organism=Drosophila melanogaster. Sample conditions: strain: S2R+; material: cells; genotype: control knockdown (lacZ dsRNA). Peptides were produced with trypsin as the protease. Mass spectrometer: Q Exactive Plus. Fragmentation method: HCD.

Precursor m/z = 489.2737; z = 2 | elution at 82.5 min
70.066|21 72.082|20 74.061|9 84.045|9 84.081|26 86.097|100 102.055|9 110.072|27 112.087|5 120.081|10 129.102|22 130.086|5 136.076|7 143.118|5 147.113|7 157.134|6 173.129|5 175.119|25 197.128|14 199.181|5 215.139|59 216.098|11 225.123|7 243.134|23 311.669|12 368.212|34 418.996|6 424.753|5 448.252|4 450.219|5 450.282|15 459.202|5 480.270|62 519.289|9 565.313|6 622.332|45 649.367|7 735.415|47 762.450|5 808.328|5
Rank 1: EILGDFKR (99%)
Molecular formula: C44H72N12O13; Theoretical neutral mass: 976.5342 Da; Share of listed intensity explained: 70%; Bond coverage: 6 of 7; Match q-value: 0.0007; From protein: Protein suppressor of sable (su(sable), P22293); Measured neutral mass: 976.533 Da; Order taken from the database: F6-K7
Ions assigned: immonium E-H2O (84.045) | immonium K-NH3 (84.081) | immonium L/I (86.097) | a_1 (102.055) | immonium R-NH3 (112.087) | immonium F (120.081) | y_1 (175.119) | a_2 (215.139) | b_2-H2O (225.123) | b_2 (243.134) | y_5++ (311.669) | y_6++ (368.212) | y_7++ (424.753) | y_3 (450.282) | prec-H2O++ (480.270) | y_4 (565.313) | y_5 (622.332) | y_6 (735.415)